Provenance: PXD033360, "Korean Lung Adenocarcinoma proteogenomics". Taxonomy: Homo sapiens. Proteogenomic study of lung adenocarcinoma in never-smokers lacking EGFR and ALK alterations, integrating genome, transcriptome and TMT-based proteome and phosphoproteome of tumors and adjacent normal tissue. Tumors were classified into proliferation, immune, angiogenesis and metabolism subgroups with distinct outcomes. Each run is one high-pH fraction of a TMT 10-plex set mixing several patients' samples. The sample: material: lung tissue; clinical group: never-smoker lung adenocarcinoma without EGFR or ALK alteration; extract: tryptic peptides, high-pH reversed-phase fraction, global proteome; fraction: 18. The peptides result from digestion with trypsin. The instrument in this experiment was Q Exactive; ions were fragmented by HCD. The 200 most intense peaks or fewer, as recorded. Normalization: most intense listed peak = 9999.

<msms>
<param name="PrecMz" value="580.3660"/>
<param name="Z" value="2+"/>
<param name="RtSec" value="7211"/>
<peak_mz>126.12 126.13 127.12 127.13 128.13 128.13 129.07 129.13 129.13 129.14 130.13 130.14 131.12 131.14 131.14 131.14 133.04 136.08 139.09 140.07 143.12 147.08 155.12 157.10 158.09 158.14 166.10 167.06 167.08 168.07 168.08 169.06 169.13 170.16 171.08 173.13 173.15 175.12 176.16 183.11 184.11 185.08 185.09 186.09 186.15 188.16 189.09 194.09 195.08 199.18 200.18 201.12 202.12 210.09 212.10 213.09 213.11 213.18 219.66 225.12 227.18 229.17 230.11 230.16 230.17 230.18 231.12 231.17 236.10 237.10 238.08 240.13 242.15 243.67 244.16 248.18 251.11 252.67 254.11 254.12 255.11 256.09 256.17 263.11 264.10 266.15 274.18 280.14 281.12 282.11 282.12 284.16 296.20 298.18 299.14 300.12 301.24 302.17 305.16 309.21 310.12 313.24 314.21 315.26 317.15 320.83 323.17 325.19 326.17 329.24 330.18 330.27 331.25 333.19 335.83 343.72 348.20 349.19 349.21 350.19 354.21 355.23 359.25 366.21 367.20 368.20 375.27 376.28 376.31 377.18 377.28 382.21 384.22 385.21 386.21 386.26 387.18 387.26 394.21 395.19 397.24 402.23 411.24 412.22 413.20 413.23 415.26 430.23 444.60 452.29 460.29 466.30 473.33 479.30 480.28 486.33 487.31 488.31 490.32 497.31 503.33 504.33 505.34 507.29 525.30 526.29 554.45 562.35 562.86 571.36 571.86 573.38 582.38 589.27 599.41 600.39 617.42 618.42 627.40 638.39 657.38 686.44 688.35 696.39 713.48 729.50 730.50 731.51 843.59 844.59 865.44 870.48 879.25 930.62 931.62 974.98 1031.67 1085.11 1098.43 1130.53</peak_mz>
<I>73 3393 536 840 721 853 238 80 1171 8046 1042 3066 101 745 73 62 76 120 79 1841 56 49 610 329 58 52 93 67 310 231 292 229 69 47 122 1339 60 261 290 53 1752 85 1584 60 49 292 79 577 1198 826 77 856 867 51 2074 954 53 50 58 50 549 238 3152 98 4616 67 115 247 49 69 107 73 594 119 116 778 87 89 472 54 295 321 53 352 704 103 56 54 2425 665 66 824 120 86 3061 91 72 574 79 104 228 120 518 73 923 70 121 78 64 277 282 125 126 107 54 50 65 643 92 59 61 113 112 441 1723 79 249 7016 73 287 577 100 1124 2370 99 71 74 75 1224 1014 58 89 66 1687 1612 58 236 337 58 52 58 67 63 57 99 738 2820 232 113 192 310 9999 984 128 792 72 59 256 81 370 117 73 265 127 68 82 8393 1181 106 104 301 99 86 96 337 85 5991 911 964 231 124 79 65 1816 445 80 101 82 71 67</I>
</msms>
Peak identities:
376.28 → y(1)
504.33 → y(2)
617.42 → y(3)
730.50 → y(4)
843.59 → y(5)
930.62 → y(6)
1031.67 → y(7)
230.11 → b(2)
317.15 → b(3)
430.23 → b(4)
359.25 → y(1)-NH3
486.33 → y(2)-H2O
487.31 → y(2)-NH3
599.41 → y(3)-H2O
600.39 → y(3)-NH3
713.48 → y(4)-NH3
212.10 → b(2)-H2O
213.09 → b(2)-NH3
299.14 → b(3)-H2O
300.12 → b(3)-NH3
412.22 → b(4)-H2O
413.20 → b(4)-NH3
525.30 → b(5)-H2O
526.29 → b(5)-NH3
638.39 → b(6)-H2O
202.12 → a(2)
402.23 → a(4)
571.36 → precursor-H2O++
171.08 → TS-H2O internal
173.13 → SI-CO internal
183.11 → SI-H2O internal
189.09 → TS internal
199.18 → IL-CO internal
201.12 → SI internal
227.18 → IL internal
242.15 → IQ internal
284.16 → TSI-H2O internal
296.20 → SIL-H2O internal
302.17 → TSI internal
314.21 → SIL internal
355.23 → LIQ internal
415.26 → TSIL internal
230.17 → tag ion
126.12 → tag reporter
126.13 → tag reporter
127.12 → tag reporter
127.13 → tag reporter
128.13 → tag reporter
128.13 → tag reporter
129.13 → tag reporter
129.13 → tag reporter
129.14 → tag reporter
130.13 → tag reporter
130.14 → tag reporter
131.14 → tag reporter
131.14 → tag reporter
131.14 → tag reporter
200.18 → IL-CO internal M+1
213.11 → b(2)-H2O M+1
231.17 → tag ion M+1
377.28 → y(1) M+1
413.23 → b(4)-H2O M+1
488.31 → y(2)-NH3 M+1
505.34 → y(2) M+1
571.86 → precursor-H2O++ M+1
618.42 → y(3) M+1
731.51 → y(4) M+1
844.59 → y(5) M+1
931.62 → y(6) M+1
Match: QTSILIQK[+229.1629] (very strong)
Modified residues: a TMT 6/10/11-plex tag on K8
Precursor mass error: -0.1 ppm
Backbone bonds with an ion: 7 of 7
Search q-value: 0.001
Source protein: Serine protease inhibitor Kazal-type 1 (SPINK1, P00995)
Protein's organism: Homo sapiens
Neutral mass: 1158.717 Da